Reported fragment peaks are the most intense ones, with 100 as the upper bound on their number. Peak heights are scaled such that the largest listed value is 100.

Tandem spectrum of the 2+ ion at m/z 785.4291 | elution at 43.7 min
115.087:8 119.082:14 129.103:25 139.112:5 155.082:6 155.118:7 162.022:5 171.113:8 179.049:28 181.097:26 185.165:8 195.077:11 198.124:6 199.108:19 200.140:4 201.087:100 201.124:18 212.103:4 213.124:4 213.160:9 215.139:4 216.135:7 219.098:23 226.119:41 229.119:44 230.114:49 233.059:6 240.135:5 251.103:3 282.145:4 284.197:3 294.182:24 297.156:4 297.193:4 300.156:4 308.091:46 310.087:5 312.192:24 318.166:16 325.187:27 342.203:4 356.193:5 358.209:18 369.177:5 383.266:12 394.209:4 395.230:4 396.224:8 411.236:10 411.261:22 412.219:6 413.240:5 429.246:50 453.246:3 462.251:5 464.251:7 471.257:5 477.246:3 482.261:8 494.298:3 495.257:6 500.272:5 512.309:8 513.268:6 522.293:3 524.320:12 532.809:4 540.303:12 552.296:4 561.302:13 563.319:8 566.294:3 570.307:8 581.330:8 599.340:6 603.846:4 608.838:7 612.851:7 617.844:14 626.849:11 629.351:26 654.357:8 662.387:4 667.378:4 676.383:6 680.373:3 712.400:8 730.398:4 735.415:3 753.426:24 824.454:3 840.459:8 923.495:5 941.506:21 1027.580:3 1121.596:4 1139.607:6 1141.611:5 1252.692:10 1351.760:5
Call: TQKAPQVSTPTLVEA
Confidence in the match: 0.99
PTMs: none
Molecular formula: C68H116N18O24
Calculated mass: 1568.8410 Da
Precursor mass error: +1.7 ppm
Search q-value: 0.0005
From protein: Albumin (Alb, P07724)
Location: 436-450
Observed mass: 1568.844 Da
Order not fixed by the main ion series: T1-Q2, P5-Q6, P10-T11, E14-A15
Identified fragments:
219.098 y2
318.166 y3
629.351 y6
730.398 y7
1141.611 y11
230.114 b2
358.209 b3
429.246 b4
654.357 b6
753.426 b7
840.459 b8
941.506 b9
471.257 b9^2
1139.607 b11
570.307 b11^2
1252.692 b12
626.849 b12^2
1351.760 b13
676.383 b13^2
201.087 y2-H2O
300.156 y3-H2O
413.240 y4-H2O
212.103 b2-H2O
411.236 b4-H2O
412.219 b4-NH3
735.415 b7-H2O
923.495 b9-H2O
462.251 b9-H2O^2
1121.596 b11-H2O
561.302 b11-H2O^2
617.844 b12-H2O^2
667.378 b13-H2O^2
171.113 int. TP-CO
181.097 int. TP-H2O
185.165 int. LV-CO
198.124 int. PQ-CO
199.108 int. TP
200.140 int. KA
201.124 int. VE-CO
213.160 int. LV
215.139 int. TL
226.119 int. PQ
229.119 int. VE
294.182 int. PTL-H2O
297.156 int. APQ
297.193 int. KAP
312.192 int. PTL
325.187 int. PQV
342.203 int. LVE
396.224 int. APQV
411.261 int. PTLV
513.268 int. PQVST
540.303 int. PTLVE

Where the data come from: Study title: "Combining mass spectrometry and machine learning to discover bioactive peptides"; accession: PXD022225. organism=Mus musculus. Peptidome map of seven metabolically active mouse tissues (liver, muscle, ileum, brain, pancreas, epididymal and subcutaneous fat) from four diabetes-research mouse groups: leptin receptor-deficient db/db versus db/+ on C57BL/KS, and C57BL/6J on low-fat versus high-fat diet, with 12 animals per group. The data were used to train a machine learning model that ranks candidate bioactive peptides, some of which were then tested for function. Experimental condition: material: liver; strain: C57BL/KS; genotype: Lepr db/+; health: lean control; time: age 15 weeks. The peptides went into the measurement without being digested by a protease. Precursors were fragmented using HCD.